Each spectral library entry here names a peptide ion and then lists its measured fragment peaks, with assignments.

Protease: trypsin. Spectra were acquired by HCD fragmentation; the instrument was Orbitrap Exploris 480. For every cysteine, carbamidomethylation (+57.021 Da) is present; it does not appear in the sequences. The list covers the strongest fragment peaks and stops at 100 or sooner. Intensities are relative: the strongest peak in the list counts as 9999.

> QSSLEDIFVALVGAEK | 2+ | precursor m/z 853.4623
101.07 : 3117 = a1
102.05 : 3024 = Imm-E
120.08 : 7585 = Imm-F
136.08 : 5418
147.11 : 3861 = y1
156.28 : 2155
181.69 : 2127
201.12 : 4788 = internal SL
206.79 : 2272
216.10 : 5665 = b2
229.12 : 4556 = internal DI
236.75 : 1916
285.12 : 2782 = b3-H2O
295.51 : 2143
326.17 : 2346
357.48 : 2260
371.19 : 4279
399.19 : 4490 = b4-NH3
404.21 : 4559 = y4
414.20 : 2636
479.62 : 2231
527.28 : 3669
591.38 : 9903
646.32 : 2895
687.40 : 8427 = y7
705.37 : 3382
775.36 : 4768
786.47 : 5120 = y8
844.44 : 6375 = precursor-H2O^2
844.95 : 4768 = precursor-NH3^2
874.43 : 4317
902.43 : 2568 = b8-H2O
933.54 : 9999 = y9
1003.47 : 7121
1072.52 : 3543 = b10-H2O
1145.56 : 2936
1161.64 : 7197 = y11
1186.59 : 2714 = b11-NH3
1235.59 : 3276
1290.70 : 5776 = y12
1291.69 : 3624
1490.82 : 2485 = y14
Confidence: 90%

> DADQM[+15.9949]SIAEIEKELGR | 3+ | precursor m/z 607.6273
101.07 : 1930 = Imm-Q
102.05 : 1386 = Imm-E
104.05 : 1243 = Imm-M
110.07 : 1233
120.08 : 5790
127.09 : 771
129.07 : 724
129.10 : 5156
130.09 : 876
133.06 : 1359
136.08 : 3236
141.07 : 1324
143.12 : 2293
147.11 : 2511
155.08 : 826
157.13 : 2584
159.08 : 9999 = a2
159.09 : 826
159.11 : 2951
169.13 : 1317
171.11 : 1612
173.13 : 1508
175.12 : 2710 = y1
183.11 : 1297
183.15 : 792
185.13 : 4322
185.16 : 1341
187.07 : 5739 = b2
187.11 : 1808
187.14 : 1776
191.12 : 776
197.13 : 1099
199.18 : 1886
201.12 : 3472
204.13 : 884
207.11 : 744
212.10 : 1008
215.14 : 1551
229.12 : 872
232.14 : 719 = y2
235.11 : 892
239.10 : 651
240.13 : 728
244.09 : 2302
244.17 : 2700
249.16 : 1063
253.19 : 767
254.15 : 866 = internal SIA-H2O
258.15 : 1455
272.16 : 884 = internal SIA
276.17 : 839
284.09 : 696 = b3-H2O
294.18 : 670
298.21 : 2437
302.10 : 1865 = b3
315.17 : 800
319.13 : 826
322.15 : 781
322.19 : 718
345.22 : 1206 = y3
401.21 : 806
426.22 : 1898
430.16 : 809 = b4
474.27 : 1496 = y4
503.22 : 665
522.78 : 3226 = y9^2
579.33 : 1307 = y10^2
602.36 : 1555 = y5
613.84 : 637 = y11-H2O^2
622.85 : 3218 = y11^2
646.32 : 1254
664.36 : 1239 = y12-CH4SO^2
695.38 : 796
696.37 : 3059 = y12^2
705.84 : 2097
720.39 : 907
731.41 : 2002 = y6
751.39 : 771 = y13-H2O^2
751.89 : 2021 = y13-NH3^2
752.87 : 634
754.38 : 1224
760.40 : 824 = y13^2
761.39 : 675
762.39 : 790
762.88 : 1064
785.91 : 1183 = y14-CH4SO^2
800.36 : 1458
809.39 : 731 = y14-NH3^2
817.91 : 1315 = y14^2
818.41 : 1818 = y14^2 13C
844.49 : 2031 = y7
851.44 : 3596
864.35 : 3272
872.41 : 2656
877.42 : 675
938.45 : 703
971.48 : 881
973.53 : 1521 = y8
1044.57 : 3031 = y9
1244.67 : 737 = y11
Confidence: 99%